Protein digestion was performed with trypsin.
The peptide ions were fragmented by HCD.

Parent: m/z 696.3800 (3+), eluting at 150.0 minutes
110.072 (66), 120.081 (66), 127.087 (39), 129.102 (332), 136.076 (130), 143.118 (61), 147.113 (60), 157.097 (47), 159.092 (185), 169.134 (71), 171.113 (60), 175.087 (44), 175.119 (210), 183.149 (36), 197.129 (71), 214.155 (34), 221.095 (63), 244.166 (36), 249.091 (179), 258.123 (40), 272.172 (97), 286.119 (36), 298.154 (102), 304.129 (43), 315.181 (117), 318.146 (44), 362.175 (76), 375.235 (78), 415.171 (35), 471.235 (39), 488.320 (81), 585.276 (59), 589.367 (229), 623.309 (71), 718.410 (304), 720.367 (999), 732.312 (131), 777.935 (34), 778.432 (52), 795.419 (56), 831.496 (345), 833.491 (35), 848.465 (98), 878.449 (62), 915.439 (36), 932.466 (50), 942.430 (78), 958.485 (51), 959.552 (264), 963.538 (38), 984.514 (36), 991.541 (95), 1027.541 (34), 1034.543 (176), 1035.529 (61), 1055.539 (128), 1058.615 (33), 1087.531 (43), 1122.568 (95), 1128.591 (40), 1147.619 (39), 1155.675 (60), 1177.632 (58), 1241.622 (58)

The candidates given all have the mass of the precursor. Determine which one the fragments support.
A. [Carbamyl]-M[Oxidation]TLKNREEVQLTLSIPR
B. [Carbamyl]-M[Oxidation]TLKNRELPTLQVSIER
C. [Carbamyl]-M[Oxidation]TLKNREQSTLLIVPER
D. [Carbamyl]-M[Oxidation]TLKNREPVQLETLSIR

Answer: D

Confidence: 0.95
Peak labels: 175.119: y1 | 375.235: y3 | 488.320: y4 | 589.367: y5 | 718.410: y6 | 777.935: y13(2+) | 778.432: y13(2+) 13C | 831.496: y7 | 915.439: b7-NH3 | 932.466: b7 | 959.552: y8 | 1058.615: y9 | 1128.591: b9 | 1155.675: y10